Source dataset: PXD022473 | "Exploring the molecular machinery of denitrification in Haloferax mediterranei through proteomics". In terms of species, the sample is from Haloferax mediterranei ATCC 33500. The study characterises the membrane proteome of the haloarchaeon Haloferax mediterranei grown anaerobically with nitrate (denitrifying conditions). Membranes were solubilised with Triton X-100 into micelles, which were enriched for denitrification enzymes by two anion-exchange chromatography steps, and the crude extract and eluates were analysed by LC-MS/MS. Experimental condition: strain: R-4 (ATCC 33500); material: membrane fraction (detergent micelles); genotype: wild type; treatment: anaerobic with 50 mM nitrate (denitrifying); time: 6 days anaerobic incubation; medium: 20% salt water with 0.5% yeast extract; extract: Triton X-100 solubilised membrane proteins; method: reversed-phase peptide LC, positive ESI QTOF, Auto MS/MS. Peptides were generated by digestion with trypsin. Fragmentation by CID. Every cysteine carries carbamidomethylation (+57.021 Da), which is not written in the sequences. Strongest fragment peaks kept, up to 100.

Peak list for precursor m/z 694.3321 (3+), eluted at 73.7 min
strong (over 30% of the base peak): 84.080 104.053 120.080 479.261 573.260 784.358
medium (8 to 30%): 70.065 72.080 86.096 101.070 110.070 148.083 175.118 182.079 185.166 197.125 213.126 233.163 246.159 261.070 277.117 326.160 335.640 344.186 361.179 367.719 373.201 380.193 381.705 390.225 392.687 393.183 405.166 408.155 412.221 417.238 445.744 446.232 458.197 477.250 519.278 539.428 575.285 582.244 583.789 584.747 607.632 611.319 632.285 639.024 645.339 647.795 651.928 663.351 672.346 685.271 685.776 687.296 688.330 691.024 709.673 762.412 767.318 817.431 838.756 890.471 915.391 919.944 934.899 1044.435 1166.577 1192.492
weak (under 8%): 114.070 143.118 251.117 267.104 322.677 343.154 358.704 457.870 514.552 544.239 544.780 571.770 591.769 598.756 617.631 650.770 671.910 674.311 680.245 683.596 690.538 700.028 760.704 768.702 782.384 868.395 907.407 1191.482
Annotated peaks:
175.118,y1
246.159,y2
361.179,y3
573.260,y5
687.296,y6
784.358,y7
392.687,y7^2
915.391,y8
458.197,y8^2
1044.435,y9
267.104,b2
380.193,b3
479.261,b4
663.351,b6
762.412,b7
381.705,b7^2
890.471,b8
445.744,b8^2
519.278,b9^2
1166.577,b10
583.789,b10^2
335.640,y6-NH3^2
767.318,y7-NH3
645.339,b6-H2O
575.285,b10-NH3^2
688.330,prec-H2O^3
277.117,internal FE
408.155,internal FEM
70.065,immonium P
72.080,immonium V
86.096,immonium L/I
101.070,immonium Q
104.053,immonium M
110.070,immonium H
120.080,immonium F
Interpretation: EHLVPSVQFEMPNPDDAR
Assignment confidence: secure, 98%
Mods: none | Intensity explained: 54% | Backbone bonds with an ion: 14 of 17 | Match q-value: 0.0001 | Neutral mass: 2079.974 Da